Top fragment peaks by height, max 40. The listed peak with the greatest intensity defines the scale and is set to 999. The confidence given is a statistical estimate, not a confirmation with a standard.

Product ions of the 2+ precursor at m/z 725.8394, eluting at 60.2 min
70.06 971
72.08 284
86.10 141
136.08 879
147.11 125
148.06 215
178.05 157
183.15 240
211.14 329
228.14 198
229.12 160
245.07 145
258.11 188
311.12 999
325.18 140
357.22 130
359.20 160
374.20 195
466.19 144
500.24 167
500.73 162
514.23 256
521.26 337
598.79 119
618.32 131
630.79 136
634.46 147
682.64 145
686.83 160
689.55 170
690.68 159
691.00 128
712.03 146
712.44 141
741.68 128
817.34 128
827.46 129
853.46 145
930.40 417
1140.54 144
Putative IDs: {"VQELC[Carbamidomethyl]DANPLYE": "90%"}
Modifications: carbamidomethylation on C5
Molecular formula: C62H95N15O23S
Theoretical neutral mass: 1449.6446 Da
Precursor mass error: +13.5 ppm
Share of listed intensity explained: 57%
Backbone bonds with an ion: 4 of 11
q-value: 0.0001
From protein: Serine hydroxymethyltransferase (glyA, A0A059TY94)
Location: 405-416
Protein's organism: Haloferax mediterranei
Precursor neutral mass: 1449.664 Da
Order not fixed by the main ion series: V1-Q2, E3-N8, P9-L10
Peak annotations: Imm-P (70.06) | Imm-V (72.08) | Imm-L/I (86.10) | Imm-Y (136.08) | y(1)+ (148.06) | internal PL-CO (183.15) | internal PL (211.14) | b(2)+ (228.14) | internal QE (258.11) | y(2)+ (311.12) | y(4)+ (521.26) | b(8)+ (930.40) | b(10)+ (1140.54)

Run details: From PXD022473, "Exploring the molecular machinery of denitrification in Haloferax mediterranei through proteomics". Organism(s): Haloferax mediterranei ATCC 33500. Experimental condition: strain: R-4 (ATCC 33500); material: membrane fraction (detergent micelles); genotype: wild type; treatment: anaerobic with 50 mM nitrate (denitrifying); time: 6 days anaerobic incubation; medium: 20% salt water with 0.5% yeast extract; extract: Triton X-100 solubilised membrane proteins; method: reversed-phase peptide LC, positive ESI QTOF, Auto MS/MS. Cleaved with trypsin. Fragmentation used: CID.